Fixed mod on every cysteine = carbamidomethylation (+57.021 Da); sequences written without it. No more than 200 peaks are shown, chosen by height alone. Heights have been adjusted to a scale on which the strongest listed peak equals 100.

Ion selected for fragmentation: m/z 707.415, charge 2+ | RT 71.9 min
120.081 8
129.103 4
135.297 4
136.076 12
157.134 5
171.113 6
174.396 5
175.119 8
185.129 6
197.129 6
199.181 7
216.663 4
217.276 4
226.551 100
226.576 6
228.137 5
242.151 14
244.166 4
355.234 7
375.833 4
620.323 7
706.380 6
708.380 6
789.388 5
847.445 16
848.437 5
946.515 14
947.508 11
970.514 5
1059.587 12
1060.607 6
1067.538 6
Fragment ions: 175.119 [y(1)], 620.323 [y(5)], 847.445 [y(7)], 946.515 [y(8)], 1059.587 [y(9)], 171.113 [b(2)], 242.151 [b(3)], 355.234 [b(4)], 136.076 [Y immonium]
Candidates:
#1 IGAILVNINPAYR, 0.50
#2 LGAILVNINPAYR, 0.50
These differ only by I and L, which have the same mass.

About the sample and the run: Experimental condition: material: tomb wall material. Digest: trypsin. The instrument was Orbitrap Exploris 480, and the fragmentation method was HCD.